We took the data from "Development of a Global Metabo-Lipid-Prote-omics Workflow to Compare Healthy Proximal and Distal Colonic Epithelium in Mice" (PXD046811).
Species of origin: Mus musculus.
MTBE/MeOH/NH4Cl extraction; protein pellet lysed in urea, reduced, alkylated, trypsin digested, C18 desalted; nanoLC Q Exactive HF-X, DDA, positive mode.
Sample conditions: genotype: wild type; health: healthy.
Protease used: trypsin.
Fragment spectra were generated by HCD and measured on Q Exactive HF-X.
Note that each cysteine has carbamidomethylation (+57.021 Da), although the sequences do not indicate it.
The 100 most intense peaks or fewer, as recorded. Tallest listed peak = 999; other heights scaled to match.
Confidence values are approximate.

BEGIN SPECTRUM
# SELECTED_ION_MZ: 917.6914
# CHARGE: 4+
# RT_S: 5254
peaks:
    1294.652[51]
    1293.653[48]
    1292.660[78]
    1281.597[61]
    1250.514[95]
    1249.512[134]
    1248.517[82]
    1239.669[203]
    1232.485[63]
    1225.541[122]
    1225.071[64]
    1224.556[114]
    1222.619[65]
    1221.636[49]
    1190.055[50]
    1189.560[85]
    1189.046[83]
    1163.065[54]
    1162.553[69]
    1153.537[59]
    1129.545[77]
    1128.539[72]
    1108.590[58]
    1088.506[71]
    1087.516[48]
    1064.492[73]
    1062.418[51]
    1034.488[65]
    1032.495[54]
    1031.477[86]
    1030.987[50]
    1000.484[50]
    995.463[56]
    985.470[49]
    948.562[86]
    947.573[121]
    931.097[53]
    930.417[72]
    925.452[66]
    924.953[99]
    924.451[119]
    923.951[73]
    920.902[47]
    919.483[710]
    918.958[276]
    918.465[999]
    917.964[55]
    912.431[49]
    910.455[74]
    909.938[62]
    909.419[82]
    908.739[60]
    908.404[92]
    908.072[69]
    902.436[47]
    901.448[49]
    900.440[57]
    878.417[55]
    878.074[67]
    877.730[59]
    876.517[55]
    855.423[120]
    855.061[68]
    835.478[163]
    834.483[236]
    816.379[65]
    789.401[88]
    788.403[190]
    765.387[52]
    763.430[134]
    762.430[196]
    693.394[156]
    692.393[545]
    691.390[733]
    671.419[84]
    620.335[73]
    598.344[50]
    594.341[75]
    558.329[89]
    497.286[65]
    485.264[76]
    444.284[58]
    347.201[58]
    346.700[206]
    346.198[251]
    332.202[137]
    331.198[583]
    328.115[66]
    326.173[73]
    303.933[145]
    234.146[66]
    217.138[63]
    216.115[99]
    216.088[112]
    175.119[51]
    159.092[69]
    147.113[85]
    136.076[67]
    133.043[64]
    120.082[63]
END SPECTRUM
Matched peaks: {"133.043": "Imm-C(cam)", "136.076": "Imm-Y", "147.113": "y1", "217.138": "a2", "234.146": "y2", "328.115": "int. PDD", "331.198": "y3", "332.202": "y3 M+1", "444.284": "y4", "558.329": "y5", "671.419": "y6", "816.379": "b21+++", "834.483": "y7", "902.436": "y16-H2O++", "923.951": "b15++", "924.451": "b15++ M+1", "924.953": "b15++ M+2", "925.452": "b15++ M+3", "947.573": "y8", "1087.516": "b18++", "1221.636": "y10", "1292.660": "y11", "1293.653": "y11 M+1", "1294.652": "y11 M+2"}
Top candidate: IMQQMSDHRYDKLTVPDDMAANCIYLNIPSK
Probability correct: 0.90
Modifications: only the fixed ones | Molecular formula: C157H251N43O50S4 | Monoisotopic mass: 3666.7303 Da | Error: +1.7 ppm | Intensity explained: 21% | Bond coverage: 12 of 30 | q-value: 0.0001 | Residues whose order the peaks leave open: I1-V15, P16-D18, M19-A20, N22-C23